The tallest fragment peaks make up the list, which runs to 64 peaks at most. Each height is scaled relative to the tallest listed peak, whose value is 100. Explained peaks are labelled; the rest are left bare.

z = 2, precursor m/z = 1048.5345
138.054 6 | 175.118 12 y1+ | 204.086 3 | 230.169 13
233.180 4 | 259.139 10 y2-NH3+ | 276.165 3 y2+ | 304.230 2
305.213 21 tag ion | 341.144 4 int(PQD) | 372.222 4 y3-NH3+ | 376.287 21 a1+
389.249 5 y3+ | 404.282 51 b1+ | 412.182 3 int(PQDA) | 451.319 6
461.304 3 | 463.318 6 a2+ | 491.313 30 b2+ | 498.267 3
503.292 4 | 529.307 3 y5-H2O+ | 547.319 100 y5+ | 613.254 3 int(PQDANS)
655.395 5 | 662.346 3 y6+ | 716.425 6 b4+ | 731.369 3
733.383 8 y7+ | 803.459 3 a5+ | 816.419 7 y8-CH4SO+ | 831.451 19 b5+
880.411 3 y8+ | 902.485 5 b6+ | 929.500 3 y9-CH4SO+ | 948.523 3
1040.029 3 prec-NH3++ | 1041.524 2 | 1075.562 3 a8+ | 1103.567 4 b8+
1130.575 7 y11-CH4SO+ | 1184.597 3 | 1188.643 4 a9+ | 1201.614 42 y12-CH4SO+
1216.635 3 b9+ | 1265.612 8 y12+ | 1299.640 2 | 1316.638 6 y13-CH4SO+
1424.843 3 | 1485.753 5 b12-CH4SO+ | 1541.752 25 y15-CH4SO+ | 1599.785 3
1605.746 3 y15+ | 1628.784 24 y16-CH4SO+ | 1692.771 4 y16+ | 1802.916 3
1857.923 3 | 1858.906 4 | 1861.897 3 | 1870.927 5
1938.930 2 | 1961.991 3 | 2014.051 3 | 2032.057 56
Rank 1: (tmtpro)-VSPQDANSLM(ox)AN(deam)GTLTR, 99%
Elemental formula: C80[13C]7H147N23[15N]2O32S; Precursor error: +0.2 ppm; Backbone bonds with an ion: 13 of 16; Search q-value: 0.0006; Neutral mass: 2095.054 Da; Residues the ladder does not order: P3-Q4, N7-S8, G13-T14

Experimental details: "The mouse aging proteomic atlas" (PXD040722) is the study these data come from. Sample from Mus musculus. Sample details: strain: C57BL/6J; genotype: wild type; mixed in run: ages 6, 15, 24 and 30 months. The digest was prepared with trypsin. Analysis was carried out on Orbitrap Fusion Lumos.